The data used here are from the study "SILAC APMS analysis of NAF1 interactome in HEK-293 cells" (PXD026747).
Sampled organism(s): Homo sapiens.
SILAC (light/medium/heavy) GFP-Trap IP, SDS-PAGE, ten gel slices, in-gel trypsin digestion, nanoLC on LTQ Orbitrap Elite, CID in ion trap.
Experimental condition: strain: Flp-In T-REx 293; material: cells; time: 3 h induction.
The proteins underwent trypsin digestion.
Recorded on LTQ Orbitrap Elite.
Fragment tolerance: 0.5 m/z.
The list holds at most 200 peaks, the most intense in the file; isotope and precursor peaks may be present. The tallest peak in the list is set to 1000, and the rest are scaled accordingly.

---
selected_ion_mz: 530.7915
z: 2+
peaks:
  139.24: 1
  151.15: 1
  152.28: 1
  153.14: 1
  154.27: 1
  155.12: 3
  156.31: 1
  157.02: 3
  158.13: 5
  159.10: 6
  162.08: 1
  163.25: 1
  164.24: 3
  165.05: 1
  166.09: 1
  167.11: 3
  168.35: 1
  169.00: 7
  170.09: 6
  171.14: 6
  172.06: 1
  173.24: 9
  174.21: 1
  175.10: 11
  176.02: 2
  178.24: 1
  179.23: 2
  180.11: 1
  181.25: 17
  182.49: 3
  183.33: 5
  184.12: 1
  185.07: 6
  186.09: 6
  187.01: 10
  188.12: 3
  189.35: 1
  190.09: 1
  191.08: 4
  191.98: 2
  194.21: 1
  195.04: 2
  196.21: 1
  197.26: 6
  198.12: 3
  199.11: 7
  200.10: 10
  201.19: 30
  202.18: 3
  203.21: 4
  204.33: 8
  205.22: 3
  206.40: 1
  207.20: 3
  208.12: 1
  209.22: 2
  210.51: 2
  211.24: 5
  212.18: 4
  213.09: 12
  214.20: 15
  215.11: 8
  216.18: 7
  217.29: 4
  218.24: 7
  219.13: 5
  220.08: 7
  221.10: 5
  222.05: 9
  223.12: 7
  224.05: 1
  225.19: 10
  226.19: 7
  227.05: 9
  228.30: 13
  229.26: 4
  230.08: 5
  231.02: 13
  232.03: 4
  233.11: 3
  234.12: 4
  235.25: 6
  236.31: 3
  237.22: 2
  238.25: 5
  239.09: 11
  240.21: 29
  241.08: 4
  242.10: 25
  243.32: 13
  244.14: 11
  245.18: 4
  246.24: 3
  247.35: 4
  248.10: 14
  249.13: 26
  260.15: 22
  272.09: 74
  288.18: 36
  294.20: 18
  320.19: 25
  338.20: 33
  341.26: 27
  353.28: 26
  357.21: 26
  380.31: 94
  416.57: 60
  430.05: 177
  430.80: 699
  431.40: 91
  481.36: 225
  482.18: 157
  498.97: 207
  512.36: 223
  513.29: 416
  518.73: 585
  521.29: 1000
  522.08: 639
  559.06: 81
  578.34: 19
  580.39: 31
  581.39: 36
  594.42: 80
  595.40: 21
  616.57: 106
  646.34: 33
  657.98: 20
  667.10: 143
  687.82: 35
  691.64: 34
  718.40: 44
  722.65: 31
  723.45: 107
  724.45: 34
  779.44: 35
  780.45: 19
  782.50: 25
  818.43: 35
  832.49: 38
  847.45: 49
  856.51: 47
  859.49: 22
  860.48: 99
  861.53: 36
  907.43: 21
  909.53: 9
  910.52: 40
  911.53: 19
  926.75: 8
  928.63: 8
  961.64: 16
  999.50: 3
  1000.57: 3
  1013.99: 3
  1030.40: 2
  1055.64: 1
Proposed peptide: VTHELQAMK(+4) (99%)
Modifications: a SILAC label on K9
Formula: C45H73[2H]4N13O14S
Share of listed intensity explained: 38%
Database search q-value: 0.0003
Protein: 26S proteasome regulatory subunit 6A (PSMC3, P17980)
Location: 62-70
Organism: Homo sapiens
Precursor neutral mass: 1059.568 Da
Peak identities: [(353.28, "y3"), (481.36, "y4"), (594.42, "y5"), (723.45, "y6"), (860.48, "y7"), (430.80, "y7++"), (201.19, "b2"), (338.20, "b3"), (580.39, "b5"), (779.44, "b7"), (910.52, "b8"), (320.19, "b3-H2O"), (521.29, "precursor-H2O++"), (595.40, "y5 isotope"), (724.45, "y6 isotope"), (780.45, "b7 isotope"), (861.53, "y7 isotope"), (911.53, "b8 isotope")]